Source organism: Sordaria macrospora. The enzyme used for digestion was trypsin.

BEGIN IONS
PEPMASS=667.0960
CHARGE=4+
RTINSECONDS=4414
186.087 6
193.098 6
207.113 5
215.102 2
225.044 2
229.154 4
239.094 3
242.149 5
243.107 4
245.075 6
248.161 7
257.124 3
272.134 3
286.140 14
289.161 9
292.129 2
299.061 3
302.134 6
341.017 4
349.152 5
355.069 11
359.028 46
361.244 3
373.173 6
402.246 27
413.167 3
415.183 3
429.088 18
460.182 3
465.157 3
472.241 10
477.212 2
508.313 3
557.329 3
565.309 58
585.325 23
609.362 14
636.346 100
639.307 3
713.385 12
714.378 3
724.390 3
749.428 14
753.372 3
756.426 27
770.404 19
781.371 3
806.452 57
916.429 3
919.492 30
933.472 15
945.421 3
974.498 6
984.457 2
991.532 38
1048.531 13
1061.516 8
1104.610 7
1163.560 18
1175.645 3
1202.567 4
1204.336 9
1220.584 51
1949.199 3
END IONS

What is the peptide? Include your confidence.
  KEDVIQGYQQSVDALGQGLAYINR - very high

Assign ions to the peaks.
y2 = 289.16, y3 = 402.25, y4 = 565.31, y5 = 636.35, y6 = 749.43, y7 = 806.45, y9 = 991.53, y10 = 1104.61, y11 = 1175.65, b3 = 373.17, b4 = 472.24, b5 = 585.33, b6 = 713.39, b7 = 770.40, b8 = 933.47, b9 = 1061.52, b14^2 = 781.37, y2-17 = 272.13, y9-17 = 974.50, b7-17 = 753.37, b8-17 = 916.43, a5 = 557.33, int(QG) = 186.09, int(DV) = 215.10, int(IQ) = 242.15, int(GQG) = 243.11, int(ED) = 245.08, int(QQ) = 257.12, int(YQ) = 292.13, int(SVD) = 302.13, int(QGY) = 349.15, int(QGYQ) = 477.21
Looks chimeric with: IGDEYFTFLTK, 2+, precursor 667.34. Ions: y2 = 248.16, b3 = 286.14, y3 = 361.24, b4 = 415.18, y4 = 508.31, y5 = 609.36, y6 = 756.43, y7 = 919.49, y8 = 1048.53, y9 = 1163.56, y10 = 1220.58